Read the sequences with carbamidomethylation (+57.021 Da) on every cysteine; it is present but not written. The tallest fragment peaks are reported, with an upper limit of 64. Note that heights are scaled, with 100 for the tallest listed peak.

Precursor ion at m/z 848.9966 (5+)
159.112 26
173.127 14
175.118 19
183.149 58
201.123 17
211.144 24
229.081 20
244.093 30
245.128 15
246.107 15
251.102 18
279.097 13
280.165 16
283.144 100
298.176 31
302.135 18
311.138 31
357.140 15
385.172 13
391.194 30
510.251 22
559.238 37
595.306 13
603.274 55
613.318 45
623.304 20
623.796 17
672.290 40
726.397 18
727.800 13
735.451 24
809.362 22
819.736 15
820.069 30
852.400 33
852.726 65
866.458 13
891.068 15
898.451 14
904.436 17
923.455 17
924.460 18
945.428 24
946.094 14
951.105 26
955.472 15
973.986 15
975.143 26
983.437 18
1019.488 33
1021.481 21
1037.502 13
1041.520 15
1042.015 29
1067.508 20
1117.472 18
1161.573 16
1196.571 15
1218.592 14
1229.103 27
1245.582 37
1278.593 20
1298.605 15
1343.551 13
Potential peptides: {"YFPISLSDLASVDYDPFMHLESLKEPEPLHS[Phospho]PDSER": "probable"}
Elemental formula: C188H279N44O64PS
Mass error: +1.8 ppm
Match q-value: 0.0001
Organism: Mus musculus
Fragment ions: 173.127 = int(IS-CO), 175.118 = y1+, 183.149 = int(PI-CO), 201.123 = int(IS), 211.144 = int(PI), 245.128 = int(FP), 251.102 = int(DY-CO), 279.097 = int(DY), 280.165 = int(PIS-H2O), 283.144 = a2+, 298.176 = int(PIS), 302.135 = y5++, 311.138 = b2+, 391.194 = y3+, 510.251 = y9-H3PO4++, 559.238 = y9++, 603.274 = y5+, 613.318 = int(PISLSD), 623.304 = y11-H3PO4++, 672.290 = y11++, 727.800 = y12-H2O++, 809.362 = y7-H3PO4+, 852.400 = y21+++, 923.455 = b8+, 924.460 = b8+ 13C, 983.437 = y24+++, 1019.488 = y9-H3PO4+, 1041.520 = y18-H3PO4++, 1042.015 = y18-H3PO4++ 13C, 1117.472 = y9+, 1229.103 = y21-H3PO4++, 1245.582 = y11-H3PO4+, 1278.593 = y33+++, 1343.551 = y11+

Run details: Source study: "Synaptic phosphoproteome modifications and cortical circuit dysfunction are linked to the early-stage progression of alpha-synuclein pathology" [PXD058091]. The sample derives from Mus musculus. The sample: strain: C57; material: sensorimotor cortex homogenate; treatment: alpha-synuclein preformed fibrils; time: 3 months post-injection; extract: phosphopeptide enrichment (PolyMAC). Proteins were proteolysed with trypsin. The instrument was Orbitrap Fusion Lumos, and the fragmentation method was HCD.